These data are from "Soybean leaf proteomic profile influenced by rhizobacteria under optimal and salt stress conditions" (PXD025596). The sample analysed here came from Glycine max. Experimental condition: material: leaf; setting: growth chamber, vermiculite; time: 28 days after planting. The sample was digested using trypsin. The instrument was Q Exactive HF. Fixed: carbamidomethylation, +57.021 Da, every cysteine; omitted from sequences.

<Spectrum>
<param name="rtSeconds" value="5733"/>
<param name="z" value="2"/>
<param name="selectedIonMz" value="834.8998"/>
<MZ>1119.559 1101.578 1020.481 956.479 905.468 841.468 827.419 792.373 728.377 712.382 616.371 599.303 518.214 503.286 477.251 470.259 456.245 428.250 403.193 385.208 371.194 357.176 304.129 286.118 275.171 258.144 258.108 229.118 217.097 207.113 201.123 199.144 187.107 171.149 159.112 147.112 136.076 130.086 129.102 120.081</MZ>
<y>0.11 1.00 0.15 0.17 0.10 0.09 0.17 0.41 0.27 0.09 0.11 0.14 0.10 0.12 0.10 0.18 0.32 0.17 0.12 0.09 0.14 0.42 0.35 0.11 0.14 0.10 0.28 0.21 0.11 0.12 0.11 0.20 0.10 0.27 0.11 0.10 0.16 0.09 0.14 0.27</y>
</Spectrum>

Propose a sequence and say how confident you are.
FSSVEVDLPAM[Oxidation]MAQK
Chance of being right: 95%
Alternative assignments: none found

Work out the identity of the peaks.
792.373 → y7
304.129 → b3-H2O
728.377 → y7-CH4SO
120.081 → immonium F
956.479 → b9-H2O
1020.481 → y9
275.171 → y2
129.102 → y1-H2O
403.193 → b4-H2O
207.113 → a2
217.097 → b2-H2O
1119.559 → y10
147.112 → y1
258.144 → y2-NH3
905.468 → y8
477.251 → y4
130.086 → y1-NH3
Likely also present: VVEGAIPETSALLDQK (2+), giving b2 199.144, b4 385.208, b5 456.245, y4 503.286, y10 1101.578